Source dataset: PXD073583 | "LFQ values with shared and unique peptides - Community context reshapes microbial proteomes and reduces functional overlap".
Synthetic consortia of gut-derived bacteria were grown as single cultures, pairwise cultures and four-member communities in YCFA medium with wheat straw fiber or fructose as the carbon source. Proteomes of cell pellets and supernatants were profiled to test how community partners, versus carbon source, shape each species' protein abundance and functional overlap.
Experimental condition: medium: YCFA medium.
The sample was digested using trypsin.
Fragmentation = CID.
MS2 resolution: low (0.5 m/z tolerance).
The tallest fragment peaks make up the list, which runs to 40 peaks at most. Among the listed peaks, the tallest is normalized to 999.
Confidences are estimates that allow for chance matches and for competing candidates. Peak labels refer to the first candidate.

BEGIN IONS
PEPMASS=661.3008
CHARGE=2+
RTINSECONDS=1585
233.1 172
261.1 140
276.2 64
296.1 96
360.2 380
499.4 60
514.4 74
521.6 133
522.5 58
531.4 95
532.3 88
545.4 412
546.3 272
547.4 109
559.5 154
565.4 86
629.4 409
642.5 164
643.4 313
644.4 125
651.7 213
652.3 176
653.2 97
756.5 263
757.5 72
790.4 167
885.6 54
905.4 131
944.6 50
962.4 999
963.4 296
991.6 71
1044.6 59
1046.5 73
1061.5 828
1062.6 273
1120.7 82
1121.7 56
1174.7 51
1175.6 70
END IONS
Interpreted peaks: 276.2: y2; 546.3: y5; 790.4: y7; 905.4: y8; 962.4: y9; 1061.5: y10; 531.4: y10^2; 1174.7: y11; 261.1: b2; 360.2: b3; 532.3: b5; 1046.5: b10; 1175.6: b11; 1044.6: y10-17; 514.4: b5-18; 233.1: a2; 652.3: p-18^2; 547.4: y5 isotope; 963.4: y9 isotope; 1062.6: y10 isotope
Likeliest peptide: M(ox)IVGDEN(deam)GNVEK, favoured, 80% / M(ox)IVGDENGN(deam)VEK, outside chance, 10%
Same sequence; the site is what is uncertain.
Organism: Butyrivibrio fibrisolvens | Measured neutral mass: 1320.587 Da